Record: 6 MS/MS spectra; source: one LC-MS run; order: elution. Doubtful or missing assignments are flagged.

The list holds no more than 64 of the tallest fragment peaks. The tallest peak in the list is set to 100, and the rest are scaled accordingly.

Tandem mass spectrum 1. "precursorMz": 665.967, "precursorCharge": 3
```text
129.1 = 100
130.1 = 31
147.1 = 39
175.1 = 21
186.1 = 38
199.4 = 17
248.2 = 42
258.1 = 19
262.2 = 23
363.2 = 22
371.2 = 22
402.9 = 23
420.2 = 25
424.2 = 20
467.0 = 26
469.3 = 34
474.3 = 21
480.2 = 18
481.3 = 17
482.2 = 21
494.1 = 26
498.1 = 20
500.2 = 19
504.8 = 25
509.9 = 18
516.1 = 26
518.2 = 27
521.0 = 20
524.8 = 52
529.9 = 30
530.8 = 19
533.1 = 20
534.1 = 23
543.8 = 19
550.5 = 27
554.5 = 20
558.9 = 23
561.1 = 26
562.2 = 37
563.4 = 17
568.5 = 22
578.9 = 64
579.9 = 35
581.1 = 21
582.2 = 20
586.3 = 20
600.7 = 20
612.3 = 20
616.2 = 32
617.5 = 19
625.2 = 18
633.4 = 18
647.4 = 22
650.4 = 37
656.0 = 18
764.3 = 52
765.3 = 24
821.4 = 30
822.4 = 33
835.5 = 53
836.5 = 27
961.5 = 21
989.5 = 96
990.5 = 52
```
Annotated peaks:
147.1  y1+ +K
248.2  y2+ +T
363.2  y3+ +D
650.4  y6+ +ASE
764.3  y7+ +N
835.5  y8+ +A
480.2  b4+
524.8  b9++
581.1  b10++ +L
129.1  y1-H2O+
474.3  y4-H2O+
822.4  b8-H3PO4+
765.3  y7+ M+1
836.5  y8+ M+1
Likeliest peptide: DKVHS[+79.9663]GSEQLANASEDTK
Posterior probability: 65%
Alternative assignments: DKVHSGS[+79.9663]EQLANASEDTK (prob. 35%)
The site of the modification is ambiguous.
Species: Saccharomyces cerevisiae

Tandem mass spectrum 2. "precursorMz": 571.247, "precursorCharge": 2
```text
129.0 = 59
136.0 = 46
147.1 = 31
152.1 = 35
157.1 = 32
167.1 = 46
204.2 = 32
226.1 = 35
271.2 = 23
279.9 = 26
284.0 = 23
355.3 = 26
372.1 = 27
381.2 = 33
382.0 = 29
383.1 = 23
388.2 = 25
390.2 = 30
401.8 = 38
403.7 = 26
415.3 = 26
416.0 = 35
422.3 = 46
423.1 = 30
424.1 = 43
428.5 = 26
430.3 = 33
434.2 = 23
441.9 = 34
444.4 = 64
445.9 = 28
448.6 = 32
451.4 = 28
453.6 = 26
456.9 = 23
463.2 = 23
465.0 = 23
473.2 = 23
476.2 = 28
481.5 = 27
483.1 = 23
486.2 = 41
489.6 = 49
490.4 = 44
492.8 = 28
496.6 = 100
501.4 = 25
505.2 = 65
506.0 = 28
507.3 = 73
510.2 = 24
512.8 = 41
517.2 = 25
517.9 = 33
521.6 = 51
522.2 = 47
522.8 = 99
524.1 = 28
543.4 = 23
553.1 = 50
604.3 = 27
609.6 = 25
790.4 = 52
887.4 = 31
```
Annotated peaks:
147.1  y1+ +K
204.2  y2+ +G
390.2  y4+ +SV
505.2  y5+ +D
604.3  y6+ +V
790.4  y8+ +DA
887.4  y9+ +P
444.4  y9++
129.0  y1-H2O+
157.1  b2-H3PO4+
522.2  precursor-H3PO4++
506.0  y5+ M+1
Likeliest peptide: SS[+79.9663]PDAVDSVGK
Posterior probability: 65%
Alternative assignments: S[+79.9663]SPDAVDSVGK (prob. 35%)
The site of the modification is ambiguous.
Species: Saccharomyces cerevisiae

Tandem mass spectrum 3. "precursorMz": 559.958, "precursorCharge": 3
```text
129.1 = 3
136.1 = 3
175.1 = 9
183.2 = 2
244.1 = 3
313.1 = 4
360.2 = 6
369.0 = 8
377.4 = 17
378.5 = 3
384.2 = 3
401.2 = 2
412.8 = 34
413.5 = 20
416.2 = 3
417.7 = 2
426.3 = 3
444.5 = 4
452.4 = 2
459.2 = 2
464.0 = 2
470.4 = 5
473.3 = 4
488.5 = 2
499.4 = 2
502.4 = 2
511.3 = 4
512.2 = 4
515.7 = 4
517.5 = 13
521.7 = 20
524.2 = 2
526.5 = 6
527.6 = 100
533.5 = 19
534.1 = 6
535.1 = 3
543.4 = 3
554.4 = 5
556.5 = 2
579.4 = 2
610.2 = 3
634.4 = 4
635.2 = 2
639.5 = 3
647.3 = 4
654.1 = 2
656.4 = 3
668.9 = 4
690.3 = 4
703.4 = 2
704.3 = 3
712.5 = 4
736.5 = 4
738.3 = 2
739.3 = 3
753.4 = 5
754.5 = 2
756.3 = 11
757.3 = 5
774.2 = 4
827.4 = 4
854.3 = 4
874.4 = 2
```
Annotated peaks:
175.1  y1+ +R
444.5  y3+ +IR
543.4  y4+ +V
656.4  y5+ +I
753.4  y6+ +P
377.4  y6++
412.8  y7++ +A
470.4  y8++ +D
634.4  y11++ +AQE
244.1  b2+ +RS
610.2  b5+ +S[+79.9663]AQ
739.3  b6+ +E
854.3  b7+ +D
384.2  b4-H3PO4+
756.3  b7-H3PO4+
827.4  b8-H3PO4+
703.4  b13-H3PO4++
129.1  a1+
527.6  precursor-H3PO4+++
754.5  y6+ M+1
757.3  b7-H3PO4+ M+1
Likeliest peptide: RSS[+79.9663]AQEDAPIVIRR
Posterior probability: 95%
Alternative assignments: RS[+79.9663]SAQEDAPIVIRR (prob. 5%)
The site of the modification is ambiguous.
Share of listed intensity explained: 53%
Species: Saccharomyces cerevisiae

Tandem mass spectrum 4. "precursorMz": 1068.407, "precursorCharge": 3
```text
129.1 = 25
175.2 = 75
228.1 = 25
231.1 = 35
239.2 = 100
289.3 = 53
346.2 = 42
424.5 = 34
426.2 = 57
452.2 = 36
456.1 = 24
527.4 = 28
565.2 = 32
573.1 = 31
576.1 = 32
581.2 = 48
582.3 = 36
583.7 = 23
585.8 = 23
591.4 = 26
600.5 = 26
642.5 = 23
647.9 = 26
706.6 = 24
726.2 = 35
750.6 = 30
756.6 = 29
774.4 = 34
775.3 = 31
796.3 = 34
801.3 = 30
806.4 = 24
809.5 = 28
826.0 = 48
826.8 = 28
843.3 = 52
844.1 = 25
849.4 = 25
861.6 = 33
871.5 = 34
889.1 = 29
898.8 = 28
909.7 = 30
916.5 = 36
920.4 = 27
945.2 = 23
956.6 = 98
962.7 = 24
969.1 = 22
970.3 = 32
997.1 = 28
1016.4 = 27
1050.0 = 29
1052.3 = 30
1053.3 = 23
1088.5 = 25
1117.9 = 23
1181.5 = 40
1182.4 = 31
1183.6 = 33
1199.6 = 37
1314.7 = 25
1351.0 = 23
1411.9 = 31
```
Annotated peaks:
175.2  y1+ +R
289.3  y2+ +N
426.2  y3+ +H
774.4  y6+ +SNF
239.2  b2+ +HT
452.2  b4+ +NV
581.2  b5+ +E
916.5  b8+ +GYD
1199.6  y10-H3PO4+
600.5  y10-H3PO4++
1314.7  y11-H3PO4+
750.6  y13-H3PO4++
956.6  y8-H3PO4+ or y25-H3PO4+++
Likeliest peptide: HTNVEGYDDDDDDDANDENLS[+79.9663]SNFHNR
Posterior probability: 70%
Alternative assignments: HTNVEGYDDDDDDDANDENLSS[+79.9663]NFHNR (prob. 30%)
The site of the modification is ambiguous.
Species: Saccharomyces cerevisiae

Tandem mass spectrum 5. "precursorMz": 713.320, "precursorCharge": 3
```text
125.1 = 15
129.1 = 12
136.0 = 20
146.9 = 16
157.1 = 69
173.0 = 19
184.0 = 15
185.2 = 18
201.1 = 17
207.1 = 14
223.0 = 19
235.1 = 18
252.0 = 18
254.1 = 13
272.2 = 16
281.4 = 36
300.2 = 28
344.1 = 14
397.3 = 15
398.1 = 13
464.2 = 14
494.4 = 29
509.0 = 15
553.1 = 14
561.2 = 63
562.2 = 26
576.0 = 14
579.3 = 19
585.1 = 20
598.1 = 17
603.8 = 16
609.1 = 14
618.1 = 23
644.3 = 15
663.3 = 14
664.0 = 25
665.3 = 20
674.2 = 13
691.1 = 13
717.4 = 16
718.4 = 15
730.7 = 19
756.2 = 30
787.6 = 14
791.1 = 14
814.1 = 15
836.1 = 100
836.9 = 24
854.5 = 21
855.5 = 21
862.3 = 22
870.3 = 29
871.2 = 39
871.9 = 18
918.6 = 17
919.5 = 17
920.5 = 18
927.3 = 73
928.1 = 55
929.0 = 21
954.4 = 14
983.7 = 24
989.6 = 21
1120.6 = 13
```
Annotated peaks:
397.3  y3+ +HIK
494.4  y4+ +P
854.5  y8+
983.7  y9+ +E
1120.6  y10+ +H
561.2  y10++
618.1  y11++ +N
756.2  y13++ +IY
871.2  y15++ +DD
129.1  y1-H2O+
201.1  b2-H3PO4+
300.2  b3-H3PO4+
644.3  b11-H3PO4++
920.5  y16++ or b8-H3PO4+
136.0  Imm-Y
Likeliest peptide: S[+79.9663]MVDDIYNHETASTPHIK
Posterior probability: 99%
Share of listed intensity explained: 25%
Species: Saccharomyces cerevisiae

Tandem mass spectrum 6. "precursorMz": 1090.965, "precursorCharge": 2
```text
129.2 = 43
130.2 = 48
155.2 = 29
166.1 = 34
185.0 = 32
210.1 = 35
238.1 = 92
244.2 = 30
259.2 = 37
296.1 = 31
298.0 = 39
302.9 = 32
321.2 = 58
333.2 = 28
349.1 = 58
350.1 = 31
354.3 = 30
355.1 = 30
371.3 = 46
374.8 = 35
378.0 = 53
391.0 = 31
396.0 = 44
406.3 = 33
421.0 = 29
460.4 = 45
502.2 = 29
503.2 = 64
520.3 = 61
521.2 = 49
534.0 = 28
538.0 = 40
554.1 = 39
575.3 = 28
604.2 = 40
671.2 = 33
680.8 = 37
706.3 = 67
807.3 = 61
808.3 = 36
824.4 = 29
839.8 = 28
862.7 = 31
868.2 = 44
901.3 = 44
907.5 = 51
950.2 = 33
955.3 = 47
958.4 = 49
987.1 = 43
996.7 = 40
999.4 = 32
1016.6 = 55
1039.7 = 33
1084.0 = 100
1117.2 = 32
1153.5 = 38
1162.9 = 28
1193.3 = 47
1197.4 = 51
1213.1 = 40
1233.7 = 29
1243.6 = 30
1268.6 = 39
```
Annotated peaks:
406.3  y4+
520.3  y5+ +N
706.3  y7+ +GE
807.3  y8+ +T
1197.4  y11+ +NEF
1268.6  y12+ +A
907.5  y17++
502.2  y5-H2O+
808.3  y8+ M+1
Likeliest peptide: EAS[+79.9663]PATEFANEFTGENSTAK
Posterior probability: 85%
Alternative assignments: anything else (prob. 15%)
Share of listed intensity explained: 16%
Species: Saccharomyces cerevisiae

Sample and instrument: Sample source (organism): Saccharomyces cerevisiae. The study examines how the TORC1 regulators Ait1, Gcn2 and SEAC/GATOR tune TORC1 signalling in budding yeast as cells shift from glutamine to proline medium and then to complete nitrogen starvation. Phosphoproteomics, with total protein measured from the enrichment flow-through, is compared across mutant strains and nitrogen conditions. The peptides come from proteins digested with trypsin. What were the spectra measured on? Orbitrap Fusion Lumos. The fragment scans are low resolution (about ±0.5 m/z).